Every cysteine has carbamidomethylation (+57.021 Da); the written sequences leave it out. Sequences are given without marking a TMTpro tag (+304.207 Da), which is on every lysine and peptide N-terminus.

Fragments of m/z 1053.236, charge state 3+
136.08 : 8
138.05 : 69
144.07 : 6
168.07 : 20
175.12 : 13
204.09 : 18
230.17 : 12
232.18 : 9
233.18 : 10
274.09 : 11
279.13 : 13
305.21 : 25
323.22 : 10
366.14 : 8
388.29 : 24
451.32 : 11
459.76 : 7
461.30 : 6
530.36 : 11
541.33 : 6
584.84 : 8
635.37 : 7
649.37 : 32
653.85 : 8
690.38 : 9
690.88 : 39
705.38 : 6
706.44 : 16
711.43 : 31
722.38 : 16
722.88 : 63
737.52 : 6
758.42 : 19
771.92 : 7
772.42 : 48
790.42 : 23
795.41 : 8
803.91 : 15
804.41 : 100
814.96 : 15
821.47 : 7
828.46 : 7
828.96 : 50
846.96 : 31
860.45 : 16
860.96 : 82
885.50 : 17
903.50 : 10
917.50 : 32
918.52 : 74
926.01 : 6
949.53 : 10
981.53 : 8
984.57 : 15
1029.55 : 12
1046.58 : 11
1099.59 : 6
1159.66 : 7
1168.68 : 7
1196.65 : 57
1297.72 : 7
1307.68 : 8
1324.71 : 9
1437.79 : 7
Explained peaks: 279.13 y2 +PY; 711.43 y3 +K; 984.57 y6 +SSV; 1099.59 y7 +D; 1196.65 y8 +P; 1324.71 y9 +Q; 1437.79 y10 +I; 737.52 b1 +K; 541.33 b5^2; 1168.68 b6 +S; 584.84 b6^2; 1297.72 b7 +E; 649.37 b7^2; 722.88 b8^2 +M[+15.9949]; 804.41 b9^2 +Y; 860.96 b10^2 +L; 917.50 b11^2 +I; 981.53 b12^2 +Q; 1307.68 y9-17; 653.85 y9-18^2; 795.41 b9-18^2; 530.36 internal-KP; 706.44 internal-SSVK; 918.52 internal-PDSSVK; 136.08 Imm-Y; 305.21 tag ion
Best match: KGGETSEM[+15.9949]YLIQPDSSVKPY
How sure: 99%
Next best: nothing close
Elemental formula: C122[13C]21H228N26[15N]6O44S | Matched intensity: 51% | Protein match: Fibrinogen beta chain (FGB, P02675) | Protein positions: 247-266 | Residues the ladder does not order: G2-T5, S15-V17, P19-Y20

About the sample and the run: The sample was taken from Homo sapiens. Digest: trypsin. MS instrument: Orbitrap Exploris 480 | fragmentation: HCD.